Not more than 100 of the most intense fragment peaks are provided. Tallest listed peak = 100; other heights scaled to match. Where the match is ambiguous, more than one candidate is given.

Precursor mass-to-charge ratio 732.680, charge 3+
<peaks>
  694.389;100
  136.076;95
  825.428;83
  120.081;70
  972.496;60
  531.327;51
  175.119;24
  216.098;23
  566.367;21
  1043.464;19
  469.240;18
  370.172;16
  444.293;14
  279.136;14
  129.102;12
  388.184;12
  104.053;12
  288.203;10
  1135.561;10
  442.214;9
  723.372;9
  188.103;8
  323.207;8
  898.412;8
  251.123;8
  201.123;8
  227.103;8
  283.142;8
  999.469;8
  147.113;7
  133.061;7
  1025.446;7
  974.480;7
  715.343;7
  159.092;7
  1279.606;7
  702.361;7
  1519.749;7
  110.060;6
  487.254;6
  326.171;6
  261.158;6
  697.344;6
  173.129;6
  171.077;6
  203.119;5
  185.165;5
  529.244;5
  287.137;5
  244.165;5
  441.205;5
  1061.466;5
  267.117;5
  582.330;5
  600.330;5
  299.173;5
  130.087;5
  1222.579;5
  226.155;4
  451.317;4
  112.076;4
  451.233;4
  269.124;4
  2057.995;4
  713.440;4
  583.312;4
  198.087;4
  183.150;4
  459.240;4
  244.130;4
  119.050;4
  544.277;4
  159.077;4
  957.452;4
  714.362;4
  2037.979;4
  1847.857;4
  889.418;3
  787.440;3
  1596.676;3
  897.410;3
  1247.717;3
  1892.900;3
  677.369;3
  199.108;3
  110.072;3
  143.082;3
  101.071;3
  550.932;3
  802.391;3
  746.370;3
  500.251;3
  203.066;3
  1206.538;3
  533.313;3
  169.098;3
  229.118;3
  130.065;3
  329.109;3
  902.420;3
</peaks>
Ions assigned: 175.119: y1; 288.203: y2; 444.293: y3; 531.327: y4; 694.389: y5; 825.428: y6; 972.496: y7; 1135.561: y8; 1222.579: y9; 1279.606: y10; 1596.676: y13; 216.098: b2; 287.137: b3; 388.184: b4; 487.254: b5; 600.330: b6; 802.391: b8; 1061.466: b11; 677.369: y5-17; 1892.900: y16-17; 198.087: b2-18; 269.124: b3-18; 370.172: b4-18; 469.240: b5-18; 582.330: b6-18; 583.312: b6-17; 697.344: b7-18; 1043.464: b11-18; 1206.538: b12-18; 188.103: a2; 173.129: internal-TV-28; 201.123: internal-TV; 203.066: internal-DS; 229.118: internal-LD; 244.130: internal-SK[Formyl]; 104.053: M immonium; 120.081: F immonium; 136.076: Y immonium
Candidate: NTATVLDSDGSYFMYSK[Formyl]LR [0.90]
Mods: formylation on K17
Intensity explained: 68%
Order not shown by the fragments: N1-T2, D7-S8

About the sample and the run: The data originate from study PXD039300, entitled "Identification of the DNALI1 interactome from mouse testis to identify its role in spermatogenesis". Species of origin: Mus musculus. Conditions of this sample: material: testis; genotype: wild type; treatment: anti-DNALI1 immunoprecipitation; extract: anti-DNALI1 immunoprecipitate; method: Orbitrap Fusion HCD DDA. enzyme=trypsin. Charge deconvolution was applied to those fragments whose charge was readable.